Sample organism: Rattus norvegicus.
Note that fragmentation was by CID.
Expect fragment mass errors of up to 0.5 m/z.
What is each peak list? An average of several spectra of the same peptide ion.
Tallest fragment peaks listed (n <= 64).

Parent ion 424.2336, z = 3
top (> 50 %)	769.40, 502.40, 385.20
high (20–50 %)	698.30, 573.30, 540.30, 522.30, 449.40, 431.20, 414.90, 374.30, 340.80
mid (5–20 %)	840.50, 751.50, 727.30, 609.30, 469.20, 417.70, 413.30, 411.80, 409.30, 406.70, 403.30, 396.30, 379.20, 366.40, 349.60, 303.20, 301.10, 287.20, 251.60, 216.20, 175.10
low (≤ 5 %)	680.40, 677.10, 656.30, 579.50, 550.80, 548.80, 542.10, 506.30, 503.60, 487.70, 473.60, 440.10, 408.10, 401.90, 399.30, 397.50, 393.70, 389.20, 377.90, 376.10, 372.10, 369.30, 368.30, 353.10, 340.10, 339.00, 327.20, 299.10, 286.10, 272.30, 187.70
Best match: LGAGGLASAAAGAQR
Estimated confidence: 0.99
Close rivals: n/a
Modifications: none
Theoretical neutral mass: 1269.6789 Da
Matched intensity: 75%
Bond coverage: 10 of 14
Taxon: Rattus norvegicus
Fragment matches: y1 (175.10), y4++ (216.20), y5++ (251.60), y2-NH3 (286.10), b4 (299.10), y2 (303.20), b9-H2O++ (340.80), b9++ (349.60), y3 (374.30), b10++ (385.20), b11-H2O++ (411.80), y4-H2O (413.30), y4 (431.20), b12++ or y10-H2O++ (449.40), b6 (469.20), y5 (502.40), b7-H2O (522.30), b7 (540.30), b14++ (548.80), y13++ (550.80), y6 (573.30), b8-H2O (609.30), b9-H2O (680.40), b9 (698.30), b10 (769.40), b11 (840.50)